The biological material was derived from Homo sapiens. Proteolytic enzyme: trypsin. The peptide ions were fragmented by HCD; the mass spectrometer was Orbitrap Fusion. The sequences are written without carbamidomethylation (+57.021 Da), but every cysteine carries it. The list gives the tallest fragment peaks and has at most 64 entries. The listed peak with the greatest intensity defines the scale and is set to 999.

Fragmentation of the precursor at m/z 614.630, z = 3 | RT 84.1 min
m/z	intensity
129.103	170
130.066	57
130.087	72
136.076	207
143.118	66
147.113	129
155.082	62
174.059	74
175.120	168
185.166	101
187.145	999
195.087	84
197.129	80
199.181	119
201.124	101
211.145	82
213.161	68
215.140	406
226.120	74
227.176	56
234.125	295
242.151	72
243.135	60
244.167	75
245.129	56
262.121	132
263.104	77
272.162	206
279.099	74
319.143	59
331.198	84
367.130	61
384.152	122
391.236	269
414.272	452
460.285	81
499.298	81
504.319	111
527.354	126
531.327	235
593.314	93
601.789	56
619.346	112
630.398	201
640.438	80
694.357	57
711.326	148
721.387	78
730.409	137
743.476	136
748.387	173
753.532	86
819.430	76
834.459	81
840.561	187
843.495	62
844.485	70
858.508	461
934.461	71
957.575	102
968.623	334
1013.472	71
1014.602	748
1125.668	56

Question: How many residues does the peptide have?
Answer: It has 16 residues.

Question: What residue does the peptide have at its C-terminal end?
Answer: Lysine, K.

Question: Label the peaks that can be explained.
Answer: y1-H2O = 129.103, y1-NH3 = 130.087, imm Y = 136.076, y1 = 147.113, a2 = 187.145, b2-H2O = 197.129, b2 = 215.140, internal-PGND = 384.152, y3 = 391.236, y4 = 504.319, y11^2 = 601.789, y5 = 619.346, y6 = 748.387, y7 = 819.430, y8 = 934.461

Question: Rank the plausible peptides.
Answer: TLYDFPGNDAEDLPFK [0.99]